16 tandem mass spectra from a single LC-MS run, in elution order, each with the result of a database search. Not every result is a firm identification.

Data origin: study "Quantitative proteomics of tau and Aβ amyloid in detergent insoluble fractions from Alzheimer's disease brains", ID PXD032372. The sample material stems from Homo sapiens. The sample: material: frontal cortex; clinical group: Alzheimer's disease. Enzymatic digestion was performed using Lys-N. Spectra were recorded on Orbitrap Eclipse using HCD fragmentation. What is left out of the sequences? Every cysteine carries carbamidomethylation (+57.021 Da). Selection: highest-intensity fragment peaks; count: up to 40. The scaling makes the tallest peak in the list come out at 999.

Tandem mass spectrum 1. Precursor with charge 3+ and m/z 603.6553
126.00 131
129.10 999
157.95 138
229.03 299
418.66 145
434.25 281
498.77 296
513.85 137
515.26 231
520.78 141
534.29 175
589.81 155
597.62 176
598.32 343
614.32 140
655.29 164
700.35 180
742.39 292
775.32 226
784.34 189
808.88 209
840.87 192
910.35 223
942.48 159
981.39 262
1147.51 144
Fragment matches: {"y4+": 515.26, "y5+ +V": 614.32, "y6+ +Q": 742.39, "b7++": 434.25, "b8++ +E": 498.77, "b9++ +A": 534.29, "b10++ +Q": 598.32, "b10-NH3++": 589.81}
Putative peptide: KLRAFHNEAQVNPER 90%
Calculated mass: 1807.9442 Da
Precursor error: -0.1 ppm
Share of listed intensity explained: 32%

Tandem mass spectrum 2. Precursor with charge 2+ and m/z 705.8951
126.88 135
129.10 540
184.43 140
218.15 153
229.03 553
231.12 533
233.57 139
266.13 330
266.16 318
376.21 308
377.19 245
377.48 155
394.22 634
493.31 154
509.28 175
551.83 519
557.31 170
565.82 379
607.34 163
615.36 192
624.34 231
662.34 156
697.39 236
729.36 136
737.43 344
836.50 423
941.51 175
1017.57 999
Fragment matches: {"b2+ +KH": 266.16, "b3+ +Q": 394.22, "b7+": 662.34, "b10+ +KVQ": 1017.57, "b10++": 509.28, "b11++ +I": 565.82, "b12++ +V": 615.36, "b3-H2O+": 376.21, "b3-NH3+": 377.19, "b11-NH3++": 557.31, "precursor-NH3++": 697.39, "internal HQ": 266.13}
Putative peptide: KHQPGGGKVQIVY 99%
Calculated mass: 1409.7779 Da
Precursor error: -1.6 ppm
Share of listed intensity explained: 48%

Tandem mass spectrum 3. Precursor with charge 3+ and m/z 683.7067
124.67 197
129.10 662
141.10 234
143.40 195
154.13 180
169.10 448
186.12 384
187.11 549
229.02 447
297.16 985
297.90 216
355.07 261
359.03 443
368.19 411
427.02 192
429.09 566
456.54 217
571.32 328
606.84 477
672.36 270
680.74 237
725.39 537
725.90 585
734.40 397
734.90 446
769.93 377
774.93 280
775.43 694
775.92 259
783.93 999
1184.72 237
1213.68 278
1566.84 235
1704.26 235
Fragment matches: {"y2+ +AP": 187.11, "b5+": 571.32, "b6+ +T": 672.36, "b12++": 606.84, "b15++ +PAS": 734.40, "b16+ +V": 1566.84, "b16++": 783.93, "y2-H2O+": 169.10, "y3-H2O+": 297.16, "y4-H2O+": 368.19, "b15-H2O++": 725.39, "b15-NH3++": 725.90, "b16-H2O++": 774.93, "b16-NH3++": 775.43, "b15++ iso1": 734.90}
Putative peptide: KAKDQTKAQAAAPASVPAQAP 90%
Calculated mass: 2048.1015 Da
Precursor error: -1.6 ppm
Share of listed intensity explained: 57%

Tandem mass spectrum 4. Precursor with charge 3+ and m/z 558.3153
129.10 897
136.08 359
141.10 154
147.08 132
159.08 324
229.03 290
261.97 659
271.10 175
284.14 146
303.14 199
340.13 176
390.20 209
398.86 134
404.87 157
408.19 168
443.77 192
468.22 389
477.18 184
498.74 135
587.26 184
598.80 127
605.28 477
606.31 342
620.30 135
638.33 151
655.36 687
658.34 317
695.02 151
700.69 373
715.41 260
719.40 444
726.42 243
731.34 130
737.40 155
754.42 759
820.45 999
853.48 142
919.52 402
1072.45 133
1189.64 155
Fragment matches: {"y5+": 606.31, "y6+ +I": 719.40, "y7+ +T": 820.45, "y8+ +V": 919.52, "y12+": 1189.64, "y15++ +GNL": 737.40, "b8+": 655.36, "b9+ +V": 754.42, "b10+ +V": 853.48, "b8-NH3+": 638.33, "a9+": 726.42}
Putative peptide: KAGNLGGGVVTIERSKS 90%
Calculated mass: 1671.9268 Da
Precursor error: -1.6 ppm
Share of listed intensity explained: 38%

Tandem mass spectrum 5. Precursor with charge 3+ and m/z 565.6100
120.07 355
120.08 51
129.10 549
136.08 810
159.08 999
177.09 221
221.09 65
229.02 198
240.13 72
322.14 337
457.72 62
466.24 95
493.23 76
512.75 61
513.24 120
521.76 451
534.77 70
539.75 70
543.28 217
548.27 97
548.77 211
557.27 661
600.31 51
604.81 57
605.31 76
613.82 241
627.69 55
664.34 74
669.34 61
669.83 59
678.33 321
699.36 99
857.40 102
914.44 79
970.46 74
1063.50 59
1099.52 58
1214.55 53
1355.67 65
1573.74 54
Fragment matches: {"y1+ +T": 120.07, "y2+ +G": 177.09, "b6+": 699.36, "b8+ +SQ": 914.44, "b9++ +Q": 521.76, "b10++ +A": 557.27, "b11++ +L": 613.82, "b12+ +E": 1355.67, "b12++": 678.33, "y2-H2O+": 159.08, "y3-H2O+": 322.14, "b2-NH3+": 240.13, "b2-H2O++": 120.08, "b9-H2O++": 512.75, "b9-NH3++": 513.24, "b10-H2O++": 548.27, "b11-H2O++": 604.81, "b12-NH3++": 669.83, "internal YG": 221.09, "immonium Y": 136.08, "b11-H2O++ iso1": 605.31}
Putative peptide: KQGTFHSQQALEYGT 99%
Calculated mass: 1693.8060 Da
Precursor error: +1.3 ppm
Share of listed intensity explained: 71%

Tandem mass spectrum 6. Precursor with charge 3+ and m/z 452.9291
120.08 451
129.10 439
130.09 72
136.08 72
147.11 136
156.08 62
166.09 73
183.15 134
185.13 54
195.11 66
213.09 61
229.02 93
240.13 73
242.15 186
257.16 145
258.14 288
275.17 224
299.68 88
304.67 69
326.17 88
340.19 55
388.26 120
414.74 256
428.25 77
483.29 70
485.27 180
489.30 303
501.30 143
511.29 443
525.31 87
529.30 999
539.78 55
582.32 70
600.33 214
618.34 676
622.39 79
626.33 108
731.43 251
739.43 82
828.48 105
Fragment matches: {"y1+ +K": 147.11, "y2+ +Q": 275.17, "y3+ +I": 388.26, "y4+ +T": 489.30, "y5+ +E": 618.34, "y6+ +L": 731.43, "y7+ +P": 828.48, "y7++": 414.74, "b4+": 428.25, "b5+ +T": 529.30, "b7+ +PL": 739.43, "b9++ +ET": 485.27, "y1-H2O+": 129.10, "y1-NH3+": 130.09, "y2-H2O+": 257.16, "y2-NH3+": 258.14, "y5-H2O+": 600.33, "b5-H2O+": 511.29, "b6-H2O++": 304.67, "a5+": 501.30, "internal IQ": 242.15, "internal PLE": 340.19}
Putative peptide: KIEGTPLETIQK 99%
Calculated mass: 1355.7660 Da
Precursor error: -0.4 ppm
Share of listed intensity explained: 75%

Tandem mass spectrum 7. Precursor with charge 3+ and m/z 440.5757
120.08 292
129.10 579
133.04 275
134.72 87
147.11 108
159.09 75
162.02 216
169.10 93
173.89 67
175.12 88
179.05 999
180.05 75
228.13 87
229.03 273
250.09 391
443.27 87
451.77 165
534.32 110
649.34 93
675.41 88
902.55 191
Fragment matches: {"y1+ +C": 179.05, "y2+ +A": 250.09, "b2++ +KK": 129.10, "b6+": 675.41, "b8+ +LN": 902.55, "b8++": 451.77, "b8-NH3++": 443.27, "internal PA": 169.10, "internal LN": 228.13, "immonium F": 120.08, "immonium C(cam)": 133.04}
Putative peptide: KKATVFLNPAAC 90%
Calculated mass: 1318.7067 Da
Precursor error: -1.1 ppm
Share of listed intensity explained: 73%

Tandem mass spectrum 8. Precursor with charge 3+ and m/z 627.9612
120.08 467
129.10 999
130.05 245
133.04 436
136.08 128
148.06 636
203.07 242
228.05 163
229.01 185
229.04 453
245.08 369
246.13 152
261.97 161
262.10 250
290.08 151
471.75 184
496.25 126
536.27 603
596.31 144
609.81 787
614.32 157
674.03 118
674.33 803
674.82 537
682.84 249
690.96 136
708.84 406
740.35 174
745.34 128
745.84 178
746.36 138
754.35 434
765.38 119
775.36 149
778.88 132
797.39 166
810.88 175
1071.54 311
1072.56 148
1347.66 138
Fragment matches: {"y1+ +E": 148.06, "y2+ +N": 262.10, "b9++": 471.75, "b10+ +E": 1071.54, "b10++": 536.27, "b11++ +F": 609.81, "b12+ +E": 1347.66, "b12++": 674.33, "b13++ +C": 754.35, "b14++ +I": 810.88, "y1-H2O+": 130.05, "y2-NH3+": 245.08, "b13-H2O++": 745.34, "b13-NH3++": 745.84, "internal EC": 290.08, "immonium F": 120.08, "immonium C(cam)": 133.04}
Putative peptide: KEASRSSPVEFECINE 90%
Calculated mass: 1880.8574 Da
Precursor error: +2.3 ppm
Share of listed intensity explained: 54%

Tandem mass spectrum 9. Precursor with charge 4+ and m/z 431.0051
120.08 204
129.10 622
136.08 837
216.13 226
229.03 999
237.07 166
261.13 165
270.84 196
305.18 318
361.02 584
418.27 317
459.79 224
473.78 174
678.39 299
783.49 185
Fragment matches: {"y3+ +SKA": 305.18, "y4+ +I": 418.27, "y6+ +PY": 678.39, "b7+": 783.49, "b8++ +Y": 473.78, "immonium Y": 136.08}
Putative peptide: KVKITVNYPPYISKA 90%
Calculated mass: 1719.9923 Da
Precursor error: -0.6 ppm
Share of listed intensity explained: 39%

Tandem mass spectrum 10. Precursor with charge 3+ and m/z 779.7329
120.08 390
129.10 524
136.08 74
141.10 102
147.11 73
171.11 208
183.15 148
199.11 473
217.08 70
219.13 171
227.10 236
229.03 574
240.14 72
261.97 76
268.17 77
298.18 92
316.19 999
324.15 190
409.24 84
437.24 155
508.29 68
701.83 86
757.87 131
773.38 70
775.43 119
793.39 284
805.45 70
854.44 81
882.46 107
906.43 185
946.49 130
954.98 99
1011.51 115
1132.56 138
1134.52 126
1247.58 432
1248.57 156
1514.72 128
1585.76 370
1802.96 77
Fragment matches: {"y2+ +TV": 219.13, "y3+ +P": 316.19, "b2++ +KK": 129.10, "b9+": 946.49, "b11+ +GE": 1132.56, "b12+ +D": 1247.58, "b15+ +PGL": 1514.72, "b15++": 757.87, "b16+ +A": 1585.76, "b16++": 793.39, "b18++ +PE": 906.43, "b19++ +P": 954.98, "b20++ +L": 1011.51, "y3-H2O+": 298.18, "y8-H2O+": 805.45, "internal LG": 171.11, "internal PT": 199.11, "internal SE": 217.08, "internal PE": 227.10, "internal PGL": 268.17, "internal PEP": 324.15, "internal PLPT": 409.24, "internal PEPL": 437.24}
Putative peptide: KKGSSEESLGEDPGLAPEPLPTV 90%
Calculated mass: 2336.1747 Da
Precursor error: +0.9 ppm
Share of listed intensity explained: 69%

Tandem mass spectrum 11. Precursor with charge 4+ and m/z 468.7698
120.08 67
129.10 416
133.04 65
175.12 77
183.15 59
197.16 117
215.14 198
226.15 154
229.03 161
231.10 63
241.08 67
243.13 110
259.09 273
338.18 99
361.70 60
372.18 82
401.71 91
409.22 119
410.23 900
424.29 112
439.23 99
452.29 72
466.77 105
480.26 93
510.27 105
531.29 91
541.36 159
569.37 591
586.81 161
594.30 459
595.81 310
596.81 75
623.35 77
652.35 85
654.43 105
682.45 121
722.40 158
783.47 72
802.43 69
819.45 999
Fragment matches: {"y1+ +R": 175.12, "y2+ +Y": 338.18, "y3+ +A": 409.22, "y4+ +A": 480.26, "y5+ +N": 594.30, "y6+ +K": 722.40, "y6++": 361.70, "y7+ +P": 819.45, "y7++": 410.23, "y8++ +I": 466.77, "y9++ +E": 531.29, "y10++ +E": 595.81, "y11++ +L": 652.35, "b5+": 569.37, "b6+ +L": 682.45, "y7-NH3+": 802.43, "y7-NH3++": 401.71, "y10-H2O++": 586.81, "b4-H2O+": 452.29, "internal LE-CO": 215.14, "internal PK": 226.15, "internal EE-CO": 231.10, "internal EE-H2O": 241.08, "internal LE": 243.13, "internal EE": 259.09, "internal LEE": 372.18}
Putative peptide: KILDVLEEIPKNAAYR 99%
Calculated mass: 1871.0516 Da
Precursor error: -0.8 ppm
Share of listed intensity explained: 77%

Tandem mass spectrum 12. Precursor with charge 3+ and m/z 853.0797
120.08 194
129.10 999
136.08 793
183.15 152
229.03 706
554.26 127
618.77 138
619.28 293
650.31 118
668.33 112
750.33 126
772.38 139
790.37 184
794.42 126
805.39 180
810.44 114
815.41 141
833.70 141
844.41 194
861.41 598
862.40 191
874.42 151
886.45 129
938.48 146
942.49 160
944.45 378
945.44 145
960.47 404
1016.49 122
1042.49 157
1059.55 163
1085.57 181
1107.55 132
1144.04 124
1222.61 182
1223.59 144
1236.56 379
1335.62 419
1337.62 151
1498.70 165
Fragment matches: {"y7+": 790.37, "y8+ +A": 861.41, "y9+ +V": 960.47, "y10+ +V": 1059.55, "y11+ +Y": 1222.61, "b7+": 815.41, "b8+ +E": 944.45, "b9++ +Y": 554.26, "b10+ +E": 1236.56, "b11+ +V": 1335.62, "b12+ +Y": 1498.70, "immonium Y": 136.08}
Putative peptide: KSLDWNAEYEVYVVAENQQGKS 90%
Calculated mass: 2556.2132 Da
Precursor error: +1.6 ppm
Share of listed intensity explained: 41%

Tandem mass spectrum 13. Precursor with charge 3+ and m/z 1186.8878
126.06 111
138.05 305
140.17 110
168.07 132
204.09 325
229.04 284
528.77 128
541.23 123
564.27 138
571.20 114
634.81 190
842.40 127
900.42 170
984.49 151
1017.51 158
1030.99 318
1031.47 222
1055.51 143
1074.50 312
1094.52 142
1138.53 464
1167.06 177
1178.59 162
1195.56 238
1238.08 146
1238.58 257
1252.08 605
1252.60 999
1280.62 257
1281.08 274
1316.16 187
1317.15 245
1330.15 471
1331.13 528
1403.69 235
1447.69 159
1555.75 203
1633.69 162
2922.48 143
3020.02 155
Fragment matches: {"y27++": 1252.60, "b7+": 842.40, "b9+ +AA": 984.49, "b10+ +A": 1055.51, "b13++ +AAA": 634.81, "b16+ +SAE": 1555.75, "b20++": 1030.99, "b21++ +S": 1074.50, "b23++ +GA": 1138.53, "b24++ +G": 1167.06, "b25++ +G": 1195.56, "b26++ +I": 1252.08, "b27++ +G": 1280.62, "b28++ +V": 1330.15, "b29++ +F": 1403.69, "b22-NH3++": 1094.52}
Putative peptide: KQQEEAQAAAAAASAESRDFSGAGGIGVFSESSSVAS 90%
Calculated mass: 3557.6506 Da
Precursor error: -2.5 ppm
Share of listed intensity explained: 52%

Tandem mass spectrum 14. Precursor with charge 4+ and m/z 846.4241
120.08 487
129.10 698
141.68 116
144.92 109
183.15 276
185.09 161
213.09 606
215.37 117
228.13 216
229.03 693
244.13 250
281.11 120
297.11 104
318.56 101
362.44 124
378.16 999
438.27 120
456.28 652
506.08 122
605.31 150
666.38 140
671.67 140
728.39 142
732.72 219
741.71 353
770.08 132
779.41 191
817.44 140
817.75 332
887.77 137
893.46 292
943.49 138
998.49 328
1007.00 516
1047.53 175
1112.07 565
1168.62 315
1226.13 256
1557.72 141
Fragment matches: {"y2+ +DF": 281.11, "y3+ +P": 378.16, "b2+ +KD": 244.13, "b4+ +LV": 456.28, "b19++": 1007.00, "b19+++": 671.67, "b21++ +PL": 1112.07, "b21+++": 741.71, "b22++ +I": 1168.62, "b22+++": 779.41, "b23+++ +N": 817.44, "b25+++ +LD": 893.46, "b4-H2O+": 438.27, "b19-NH3++": 998.49, "internal PD-CO": 185.09, "internal PD": 213.09, "internal IN": 228.13, "internal PLINLD": 666.38, "immonium F": 120.08}
Putative peptide: KDLVPDNSKTADNATKNAEPLINLDVNNPDF 90%
Calculated mass: 3381.6688 Da
Precursor error: -0.5 ppm
Share of listed intensity explained: 61%

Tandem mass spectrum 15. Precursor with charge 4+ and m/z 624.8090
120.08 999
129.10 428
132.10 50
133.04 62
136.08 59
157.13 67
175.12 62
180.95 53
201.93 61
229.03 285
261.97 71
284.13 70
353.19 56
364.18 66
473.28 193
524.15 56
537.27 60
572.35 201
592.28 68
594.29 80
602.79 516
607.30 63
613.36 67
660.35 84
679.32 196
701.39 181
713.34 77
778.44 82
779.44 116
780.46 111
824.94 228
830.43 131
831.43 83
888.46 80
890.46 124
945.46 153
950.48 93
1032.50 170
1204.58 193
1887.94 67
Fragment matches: {"y1+ +L": 132.10, "y4+ +RQG": 473.28, "y5+ +V": 572.35, "y6+ +E": 701.39, "y7+ +E": 830.43, "y8+ +D": 945.46, "b10+": 1204.58, "b10++": 602.79, "immonium F": 120.08}
Putative peptide: KHNIQFSSFDIFSDEEVRQGL 90%
Calculated mass: 2495.2081 Da
Precursor error: -0.5 ppm
Share of listed intensity explained: 45%

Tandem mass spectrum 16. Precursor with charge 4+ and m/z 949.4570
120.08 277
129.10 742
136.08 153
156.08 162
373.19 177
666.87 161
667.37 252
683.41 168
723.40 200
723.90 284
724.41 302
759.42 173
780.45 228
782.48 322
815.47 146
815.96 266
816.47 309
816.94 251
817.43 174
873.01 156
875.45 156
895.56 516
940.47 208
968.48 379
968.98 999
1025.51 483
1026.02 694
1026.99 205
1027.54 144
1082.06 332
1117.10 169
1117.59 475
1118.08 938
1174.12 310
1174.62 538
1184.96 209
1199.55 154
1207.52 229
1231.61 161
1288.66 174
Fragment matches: {"y1+ +H": 156.08, "y10+": 1199.55, "y20++": 1207.52, "b7+": 683.41, "b8+ +V": 782.48, "b9+ +I": 895.56, "b3-H2O++": 120.08}
Putative peptide: KAGDVVLVIPFQNPEEQDEGWLMGVKESDWNQH 60%